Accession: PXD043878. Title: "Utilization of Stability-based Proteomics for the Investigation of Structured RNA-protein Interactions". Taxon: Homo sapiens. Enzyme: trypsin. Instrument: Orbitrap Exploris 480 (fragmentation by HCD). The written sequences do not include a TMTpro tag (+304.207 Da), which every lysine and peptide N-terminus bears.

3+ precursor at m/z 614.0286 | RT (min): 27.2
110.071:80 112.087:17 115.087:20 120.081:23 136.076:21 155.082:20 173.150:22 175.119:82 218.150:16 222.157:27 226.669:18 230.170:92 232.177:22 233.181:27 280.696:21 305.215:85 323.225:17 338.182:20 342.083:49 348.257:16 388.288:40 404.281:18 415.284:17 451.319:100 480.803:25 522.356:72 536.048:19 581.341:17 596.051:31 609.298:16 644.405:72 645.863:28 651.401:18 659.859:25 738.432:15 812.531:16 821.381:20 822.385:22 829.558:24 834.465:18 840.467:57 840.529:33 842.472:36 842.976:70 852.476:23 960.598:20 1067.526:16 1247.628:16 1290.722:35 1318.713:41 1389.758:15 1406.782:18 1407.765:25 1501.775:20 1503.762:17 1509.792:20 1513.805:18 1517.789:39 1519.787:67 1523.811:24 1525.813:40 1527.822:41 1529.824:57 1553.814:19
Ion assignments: y1 at 451.319 | y2 at 522.356 | y3 at 651.401 | y4 at 738.432 | y5 at 852.476 | b1 at 404.281 | b2^2+ at 280.696 | b9 at 1318.713 | b9^2+ at 659.859 | b10 at 1389.758 | y5-H2O at 834.465 | b3-NH3 at 644.405 | b5-NH3 at 840.529 | a9 at 1290.722 | imm. R-NH3 at 112.087 | cleaved tag at 305.215
Putative IDs:
  VRTPVMNSEAK [high]
Mods: only the fixed ones
Molecular formula: C67[13C]14H140N18[15N]4O23S
Matched intensity: 29%